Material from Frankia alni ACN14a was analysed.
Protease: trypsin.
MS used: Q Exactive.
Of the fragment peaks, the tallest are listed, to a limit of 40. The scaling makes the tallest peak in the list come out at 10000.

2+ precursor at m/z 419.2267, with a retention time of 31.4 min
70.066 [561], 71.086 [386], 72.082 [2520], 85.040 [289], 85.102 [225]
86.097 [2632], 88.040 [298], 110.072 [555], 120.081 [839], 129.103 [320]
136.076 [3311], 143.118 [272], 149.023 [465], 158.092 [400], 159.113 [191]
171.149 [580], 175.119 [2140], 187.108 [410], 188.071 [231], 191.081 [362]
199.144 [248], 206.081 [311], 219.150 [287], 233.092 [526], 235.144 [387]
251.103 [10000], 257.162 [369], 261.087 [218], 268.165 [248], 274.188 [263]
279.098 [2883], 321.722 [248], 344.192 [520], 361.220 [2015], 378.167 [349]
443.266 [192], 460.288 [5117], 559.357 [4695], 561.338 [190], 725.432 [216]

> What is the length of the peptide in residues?
It contains 7 residues.

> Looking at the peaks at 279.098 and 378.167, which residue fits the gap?
The spacing comes out at 99.069. That corresponds to valine (V), residue mass 99.068.

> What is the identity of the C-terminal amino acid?
R, that is, arginine.

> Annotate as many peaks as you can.
175.119: y1; 274.188: y2; 361.220: y3; 460.288: y4; 559.357: y5; 279.098: b2; 378.167: b3; 158.092: y1-NH3; 257.162: y2-NH3; 344.192: y3-NH3; 443.266: y4-NH3; 261.087: b2-H2O; 88.040: a1; 251.103: a2; 159.113: internal-VS-CO; 171.149: internal-VV-CO; 187.108: internal-VS; 199.144: internal-VV; 72.082: imm V; 136.076: imm Y

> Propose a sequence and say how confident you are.
* DYVVSVR - confident

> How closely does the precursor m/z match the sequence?
-0.4 ppm, based on a calculated m/z of 419.2269.